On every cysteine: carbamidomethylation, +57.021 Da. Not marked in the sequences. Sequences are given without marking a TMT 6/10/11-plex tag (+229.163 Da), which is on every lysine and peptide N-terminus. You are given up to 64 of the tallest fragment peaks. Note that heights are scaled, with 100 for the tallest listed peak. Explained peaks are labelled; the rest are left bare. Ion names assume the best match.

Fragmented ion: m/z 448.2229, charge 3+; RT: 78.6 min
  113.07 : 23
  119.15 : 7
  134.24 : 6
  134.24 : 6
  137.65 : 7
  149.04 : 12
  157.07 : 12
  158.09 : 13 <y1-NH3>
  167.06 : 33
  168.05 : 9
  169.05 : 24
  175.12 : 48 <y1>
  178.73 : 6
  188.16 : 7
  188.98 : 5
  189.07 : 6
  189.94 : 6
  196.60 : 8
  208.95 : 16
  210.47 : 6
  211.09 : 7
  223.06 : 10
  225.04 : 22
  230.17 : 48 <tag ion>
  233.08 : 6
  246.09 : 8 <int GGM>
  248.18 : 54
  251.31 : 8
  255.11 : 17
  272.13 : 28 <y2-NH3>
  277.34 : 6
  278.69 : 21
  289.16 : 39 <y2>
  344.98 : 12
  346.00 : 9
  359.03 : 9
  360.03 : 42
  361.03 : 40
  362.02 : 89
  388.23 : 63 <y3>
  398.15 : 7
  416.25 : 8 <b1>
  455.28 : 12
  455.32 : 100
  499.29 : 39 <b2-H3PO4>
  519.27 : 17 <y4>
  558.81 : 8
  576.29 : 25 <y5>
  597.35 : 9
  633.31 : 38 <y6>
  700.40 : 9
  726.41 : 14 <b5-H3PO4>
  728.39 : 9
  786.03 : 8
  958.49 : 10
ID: WT[+79.9663]LGGMVNR (confident)
Molecular formula: C53[13C]4H93N15[15N]O17PS | Bonds covered: 7 of 8 | Protein's organism: Homo sapiens | Measured neutral mass: 1341.647 Da

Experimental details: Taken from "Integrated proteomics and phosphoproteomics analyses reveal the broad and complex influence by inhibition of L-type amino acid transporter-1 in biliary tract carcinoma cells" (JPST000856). Biological source: Homo sapiens. Conditions of this sample: strain: KKU-213; material: biliary tract cancer cells; extract: IMAC phosphopeptide enrichment. Cleavage enzyme: trypsin. Note that the instrument was Q Exactive.